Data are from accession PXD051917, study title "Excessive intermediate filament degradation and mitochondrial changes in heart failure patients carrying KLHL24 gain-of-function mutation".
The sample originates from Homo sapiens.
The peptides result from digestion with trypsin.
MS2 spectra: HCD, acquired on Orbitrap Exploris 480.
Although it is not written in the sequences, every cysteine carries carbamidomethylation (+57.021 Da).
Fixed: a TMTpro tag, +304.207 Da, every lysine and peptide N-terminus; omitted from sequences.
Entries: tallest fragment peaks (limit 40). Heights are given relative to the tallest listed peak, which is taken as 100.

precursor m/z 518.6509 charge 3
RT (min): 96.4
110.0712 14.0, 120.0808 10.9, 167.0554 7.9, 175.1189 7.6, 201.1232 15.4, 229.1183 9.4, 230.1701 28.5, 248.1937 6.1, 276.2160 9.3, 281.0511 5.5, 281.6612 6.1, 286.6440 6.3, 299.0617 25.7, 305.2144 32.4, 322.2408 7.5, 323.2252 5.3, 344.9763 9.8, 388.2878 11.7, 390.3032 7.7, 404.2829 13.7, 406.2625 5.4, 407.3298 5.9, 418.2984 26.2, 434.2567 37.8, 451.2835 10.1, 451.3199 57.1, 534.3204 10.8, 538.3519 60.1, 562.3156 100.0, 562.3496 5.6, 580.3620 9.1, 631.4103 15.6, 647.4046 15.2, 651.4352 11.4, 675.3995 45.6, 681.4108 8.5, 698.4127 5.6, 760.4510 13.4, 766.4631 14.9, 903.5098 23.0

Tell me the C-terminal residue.
K (lysine).

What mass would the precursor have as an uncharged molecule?
Mass (neutral) 1552.931 Da, computed as (m/z − 1.00728) × 3.

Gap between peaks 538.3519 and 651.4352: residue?
Gap of 113.0833 observed, consistent with residue mass 113.0841 for leucine or isoleucine (L/I).

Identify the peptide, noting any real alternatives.
EQILDLSK
How sure: 99%

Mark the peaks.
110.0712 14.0 n/a, 120.0808 10.9 n/a, 167.0554 7.9 n/a, 175.1189 7.6 n/a, 201.1232 15.4 internal LS, 229.1183 9.4 internal LD, 230.1701 28.5 n/a, 248.1937 6.1 n/a, 276.2160 9.3 n/a, 281.0511 5.5 n/a, 281.6612 6.1 n/a, 286.6440 6.3 n/a, 299.0617 25.7 n/a, 305.2144 32.4 whole tag, 322.2408 7.5 n/a, 323.2252 5.3 n/a, 344.9763 9.8 n/a, 388.2878 11.7 n/a, 390.3032 7.7 n/a, 404.2829 13.7 n/a, 406.2625 5.4 a1, 407.3298 5.9 n/a, 418.2984 26.2 n/a, 434.2567 37.8 b1, 451.2835 10.1 n/a, 451.3199 57.1 y1, 534.3204 10.8 a2, 538.3519 60.1 y2, 562.3156 100.0 b2, 562.3496 5.6 n/a, 580.3620 9.1 n/a, 631.4103 15.6 n/a, 647.4046 15.2 a3, 651.4352 11.4 y3, 675.3995 45.6 b3, 681.4108 8.5 n/a, 698.4127 5.6 n/a, 760.4510 13.4 n/a, 766.4631 14.9 y4, 903.5098 23.0 b5

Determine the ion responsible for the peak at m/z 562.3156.
The annotation at m/z 562.3156 is b2, which stands for the first 2 residues (EQ), charge 1+.

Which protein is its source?
Alpha-1,6-mannosylglycoprotein 6-beta-N-acetylglucosaminyltransferase A (MGAT5, Q09328), residues 48 to 55; number of other genes with the same peptide: 1.

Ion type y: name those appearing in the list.
y1, y2, y3 and y4.

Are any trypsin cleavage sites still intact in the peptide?
No site was missed.